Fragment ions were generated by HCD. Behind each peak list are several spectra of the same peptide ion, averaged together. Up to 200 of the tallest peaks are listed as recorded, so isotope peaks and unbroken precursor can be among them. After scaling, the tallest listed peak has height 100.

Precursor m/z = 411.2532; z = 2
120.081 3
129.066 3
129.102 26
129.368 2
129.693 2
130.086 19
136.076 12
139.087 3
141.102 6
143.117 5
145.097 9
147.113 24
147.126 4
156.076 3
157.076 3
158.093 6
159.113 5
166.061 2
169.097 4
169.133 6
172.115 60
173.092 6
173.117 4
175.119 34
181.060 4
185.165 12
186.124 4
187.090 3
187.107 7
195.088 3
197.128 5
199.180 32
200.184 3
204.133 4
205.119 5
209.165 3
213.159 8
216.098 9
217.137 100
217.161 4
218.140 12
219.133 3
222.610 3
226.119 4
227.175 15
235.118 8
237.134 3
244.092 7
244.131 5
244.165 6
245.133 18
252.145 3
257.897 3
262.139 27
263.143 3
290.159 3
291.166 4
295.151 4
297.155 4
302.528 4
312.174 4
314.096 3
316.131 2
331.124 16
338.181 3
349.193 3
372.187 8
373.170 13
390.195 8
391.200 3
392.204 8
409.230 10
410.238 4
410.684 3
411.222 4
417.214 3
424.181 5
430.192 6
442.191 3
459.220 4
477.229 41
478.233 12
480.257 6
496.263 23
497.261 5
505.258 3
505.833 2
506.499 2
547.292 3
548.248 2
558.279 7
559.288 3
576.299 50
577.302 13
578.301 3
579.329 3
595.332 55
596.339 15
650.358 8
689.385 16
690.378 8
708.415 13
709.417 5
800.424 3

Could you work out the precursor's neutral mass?
The value is 820.492 Da, the product of (m/z − 1.00728) and 2.

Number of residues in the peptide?
7 residues long.

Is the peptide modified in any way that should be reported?
No modifications to list.

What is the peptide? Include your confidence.
ILVSPHR
Confidence: 99%

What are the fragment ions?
[(595.332, "y5"), (175.119, "y1"), (199.180, "a2"), (496.263, "y4"), (596.339, "y5 iso1"), (227.175, "b2"), (708.415, "y6"), (409.230, "y3"), (392.204, "y3-17"), (158.093, "y1-17"), (497.261, "y4 iso1"), (709.417, "y6 iso1"), (312.174, "y2"), (410.238, "y3 iso1"), (295.151, "y2-17"), (209.165, "b2-18"), (200.184, "a2 iso1")]

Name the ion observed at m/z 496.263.
Identity of m/z 496.263: y4 - the last 4 residues (SPHR), charge 1+.

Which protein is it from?
Galactose-1-phosphate uridylyltransferase (galT, P09148), residues 22 to 28.

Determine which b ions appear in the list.
b2.

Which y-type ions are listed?
y1, y2, y3, y4, y5 and y6.